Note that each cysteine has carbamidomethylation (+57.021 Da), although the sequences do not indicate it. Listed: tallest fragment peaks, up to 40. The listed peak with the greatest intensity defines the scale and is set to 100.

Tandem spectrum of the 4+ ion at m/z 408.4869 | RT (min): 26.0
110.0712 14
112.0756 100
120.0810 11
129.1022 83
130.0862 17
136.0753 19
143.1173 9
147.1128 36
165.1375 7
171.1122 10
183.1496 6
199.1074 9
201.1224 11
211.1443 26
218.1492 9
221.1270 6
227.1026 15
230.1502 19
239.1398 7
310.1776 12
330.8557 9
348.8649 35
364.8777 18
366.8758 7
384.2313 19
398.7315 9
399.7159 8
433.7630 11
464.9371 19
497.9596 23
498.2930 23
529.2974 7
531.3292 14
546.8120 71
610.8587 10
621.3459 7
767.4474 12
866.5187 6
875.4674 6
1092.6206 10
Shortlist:
1. (ac)-PVATKPEVPRPQAAK, secure
Modified residues: acetylation on the N-terminus
Monoisotopic mass: 1629.9202 Da
Mass error: -1.1 ppm
Cleavages seen: 10 of 14
From protein: Collagen alpha-3(VI) chain (COL6A3, P12111)
Species: Homo sapiens
Measured neutral mass: 1629.918 Da
Ion assignments:
112.0756	a1+
129.1022	y1-H2O+
130.0862	y1-NH3+
143.1173	internal VA-CO
147.1128	y1+
171.1122	internal VA
199.1074	internal PE-CO
201.1224	y2-NH3+
211.1443	a2+
218.1492	y2+
221.1270	b2-H2O+
227.1026	internal PE
230.1502	internal TK
239.1398	b2+
310.1776	b3+
364.8777	y10+++
384.2313	y7++
433.7630	y8++
464.9371	y13+++
497.9596	y14+++
498.2930	y9++
546.8120	y10++
610.8587	y11++
621.3459	internal PRPQAA
767.4474	y7+
866.5187	y8+
1092.6206	y10+

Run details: Species of origin: Homo sapiens. The proteins had been digested by trypsin. Fragmentation was carried out by HCD.